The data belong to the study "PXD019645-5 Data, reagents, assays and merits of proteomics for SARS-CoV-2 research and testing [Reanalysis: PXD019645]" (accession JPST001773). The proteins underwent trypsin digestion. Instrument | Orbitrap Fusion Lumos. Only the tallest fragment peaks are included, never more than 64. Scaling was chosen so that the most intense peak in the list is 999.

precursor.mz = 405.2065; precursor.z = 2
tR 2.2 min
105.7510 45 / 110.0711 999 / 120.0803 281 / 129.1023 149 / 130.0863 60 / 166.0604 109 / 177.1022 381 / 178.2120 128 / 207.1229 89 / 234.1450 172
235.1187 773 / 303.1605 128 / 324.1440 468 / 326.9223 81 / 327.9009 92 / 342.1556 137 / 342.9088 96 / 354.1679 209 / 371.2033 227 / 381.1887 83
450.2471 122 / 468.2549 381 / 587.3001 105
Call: GFHPHSK
Estimated confidence: fairly high, 95%
Chemical formula: C37H52N12O9 | Calculated mass: 808.3980 Da | Error: +0.5 ppm | Intensity explained: 84% | Bond coverage: 4 of 6 | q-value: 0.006 | Stretches of unproven order: G1-F2, S6-K7
Peaks accounted for: 110.0711 -> H immonium, 120.0803 -> F immonium, 129.1023 -> y1-H2O, 130.0863 -> y1-NH3, 177.1022 -> a2, 207.1229 -> int HP-CO, 234.1450 -> y2, 235.1187 -> int HP, 303.1605 -> y5^2, 324.1440 -> b3-H2O, 342.1556 -> b3, 371.2033 -> y3, 450.2471 -> y4-H2O, 468.2549 -> y4, 587.3001 -> y5-H2O